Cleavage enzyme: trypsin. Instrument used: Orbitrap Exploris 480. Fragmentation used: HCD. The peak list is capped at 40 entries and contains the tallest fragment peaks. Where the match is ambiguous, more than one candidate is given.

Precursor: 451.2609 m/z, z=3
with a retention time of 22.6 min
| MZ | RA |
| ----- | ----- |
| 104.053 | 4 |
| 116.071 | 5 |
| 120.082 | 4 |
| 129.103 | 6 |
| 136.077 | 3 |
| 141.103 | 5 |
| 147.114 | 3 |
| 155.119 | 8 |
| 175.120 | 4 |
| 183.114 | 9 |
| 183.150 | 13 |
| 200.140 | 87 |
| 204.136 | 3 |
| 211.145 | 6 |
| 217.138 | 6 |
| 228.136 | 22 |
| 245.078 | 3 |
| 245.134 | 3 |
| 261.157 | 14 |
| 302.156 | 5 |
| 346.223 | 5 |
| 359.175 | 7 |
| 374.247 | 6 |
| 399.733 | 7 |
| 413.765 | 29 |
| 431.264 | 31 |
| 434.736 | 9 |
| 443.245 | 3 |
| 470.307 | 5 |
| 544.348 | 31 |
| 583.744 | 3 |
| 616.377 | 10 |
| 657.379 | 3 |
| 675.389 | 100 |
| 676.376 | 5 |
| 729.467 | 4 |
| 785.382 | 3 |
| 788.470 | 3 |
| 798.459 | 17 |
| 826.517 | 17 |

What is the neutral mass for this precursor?
Applying (m/z − 1.00728) × 3 yields 1350.761 Da.

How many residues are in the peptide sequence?
12 amino acid residues.

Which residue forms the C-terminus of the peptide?
Arginine [R].

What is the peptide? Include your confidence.
1. EDAPLPIELAKR | 0.99

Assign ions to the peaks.
175.120: y1, 245.078: b2, 346.223: y9+++, 374.247: y3, 413.765: y7++, 470.307: y8++, 616.377: y5, 729.467: y6, 826.517: y7
Probable co-eluting peptide: NIMIGLGGK/2 at m/z 451.76, with 147.114: y1, 204.136: y2, 228.136: b2, 261.157: y3, 359.175: b3, 431.264: y5, 544.348: y6, 675.389: y7, 788.470: y8